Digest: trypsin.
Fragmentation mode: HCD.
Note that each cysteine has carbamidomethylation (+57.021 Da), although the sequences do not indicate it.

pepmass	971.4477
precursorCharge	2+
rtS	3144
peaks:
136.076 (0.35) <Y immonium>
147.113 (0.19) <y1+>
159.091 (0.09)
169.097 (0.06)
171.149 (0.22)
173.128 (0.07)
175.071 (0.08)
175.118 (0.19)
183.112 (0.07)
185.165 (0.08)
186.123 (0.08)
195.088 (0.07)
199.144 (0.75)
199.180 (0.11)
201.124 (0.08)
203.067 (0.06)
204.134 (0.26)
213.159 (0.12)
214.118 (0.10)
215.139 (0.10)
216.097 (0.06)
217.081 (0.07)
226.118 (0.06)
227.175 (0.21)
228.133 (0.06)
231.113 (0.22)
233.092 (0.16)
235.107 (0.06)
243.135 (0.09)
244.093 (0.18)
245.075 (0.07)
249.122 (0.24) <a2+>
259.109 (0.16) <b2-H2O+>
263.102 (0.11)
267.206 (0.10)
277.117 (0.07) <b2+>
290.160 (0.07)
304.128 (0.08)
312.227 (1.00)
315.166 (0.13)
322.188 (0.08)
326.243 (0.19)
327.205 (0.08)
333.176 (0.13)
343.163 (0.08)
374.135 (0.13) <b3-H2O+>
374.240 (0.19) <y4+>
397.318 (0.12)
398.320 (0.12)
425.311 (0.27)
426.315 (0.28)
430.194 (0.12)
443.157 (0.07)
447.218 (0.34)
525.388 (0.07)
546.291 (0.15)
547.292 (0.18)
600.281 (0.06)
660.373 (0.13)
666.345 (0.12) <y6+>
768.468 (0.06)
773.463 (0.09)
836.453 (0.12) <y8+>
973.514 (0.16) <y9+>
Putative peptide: EFDSFDEVHGLYEGGIK (90%)
Calculated monoisotopic mass: 1940.8792 Da; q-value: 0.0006; Observed mass: 1940.881 Da; Cleavage: one end was not made by the enzyme; Order not fixed by the main ion series: E1-F2, D3-V8, G10-L11, Y12-E13, G14-I16